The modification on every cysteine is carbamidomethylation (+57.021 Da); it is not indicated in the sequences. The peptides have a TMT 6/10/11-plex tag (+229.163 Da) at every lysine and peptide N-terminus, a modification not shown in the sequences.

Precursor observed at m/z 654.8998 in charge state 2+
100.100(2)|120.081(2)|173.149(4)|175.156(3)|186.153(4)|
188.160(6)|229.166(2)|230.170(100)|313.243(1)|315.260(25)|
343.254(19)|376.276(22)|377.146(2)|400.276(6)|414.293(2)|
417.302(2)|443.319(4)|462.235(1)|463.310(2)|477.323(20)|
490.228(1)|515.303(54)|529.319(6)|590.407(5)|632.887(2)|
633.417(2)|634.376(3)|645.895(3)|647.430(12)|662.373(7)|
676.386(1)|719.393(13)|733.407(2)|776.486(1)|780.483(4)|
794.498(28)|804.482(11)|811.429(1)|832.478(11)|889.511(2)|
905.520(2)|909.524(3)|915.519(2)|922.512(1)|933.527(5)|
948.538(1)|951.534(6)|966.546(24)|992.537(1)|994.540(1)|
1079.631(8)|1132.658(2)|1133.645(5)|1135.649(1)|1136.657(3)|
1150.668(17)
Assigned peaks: 120.081 (imm(F)); 230.170 (whole tag); 315.260 (a1); 343.254 (b1); 376.276 (y1); 377.146 (int GDFG); 400.276 (b2); 477.323 (y2); 515.303 (b3); 590.407 (y3); 634.376 (a4); 645.895 (precursor-H2O²⁺); 647.430 (y4); 662.373 (b4); 719.393 (b5); 776.486 (y5-H2O); 794.498 (y5); 804.482 (a6); 832.478 (b6); 909.524 (y6); 915.519 (b7-H2O); 933.527 (b7); 948.538 (y7-H2O); 966.546 (y7)
Interpretation: IGDFGLTK
Estimated probability: 99%
Chemical formula: C55[13C]8H103N11[15N]2O16 | Intensity explained: 79% | Cleavages seen: 7 of 7 | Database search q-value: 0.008 | Order not shown by the fragments: none

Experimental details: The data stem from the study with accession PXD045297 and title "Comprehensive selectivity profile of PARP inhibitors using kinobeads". The sample under study is from Homo sapiens. Experimental condition: material: lysate mix of HEK293, K-562, HepG2 cells and placenta; method: kinobeads pull-down, TMT labelled. Cleaved with trypsin.